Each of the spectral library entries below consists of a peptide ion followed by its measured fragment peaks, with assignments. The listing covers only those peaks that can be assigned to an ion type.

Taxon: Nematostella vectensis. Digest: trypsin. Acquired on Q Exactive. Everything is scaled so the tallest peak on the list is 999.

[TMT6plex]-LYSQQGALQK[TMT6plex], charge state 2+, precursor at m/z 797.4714
101.0709 39 immonium Q
136.0752 57 immonium Y
230.1692 999 intact tag
315.2578 218 a1
343.2527 501 b1
376.2741 361 y1
478.3205 54 a2
487.3067 40 y2-NH3
504.3322 228 y2
506.3155 251 b2
593.3469 125 b3
617.4155 165 y3
688.4522 58 y4
693.4119 73 a4
721.4043 164 b4
745.4734 250 y5
788.4598 66 parent-H2O^2+
788.9550 217 parent-NH3^2+
821.4708 43 a5
849.4637 151 b5
856.5067 46 y6-NH3
873.5319 112 y6
906.4832 105 b6
949.5247 61 a7
977.5208 178 b7
984.5617 43 y7-NH3
1001.5923 69 y7
1088.6221 211 y8
1090.6039 165 b8
1218.6649 84 b9
1251.6832 225 y9
Conf.: almost certain, 99%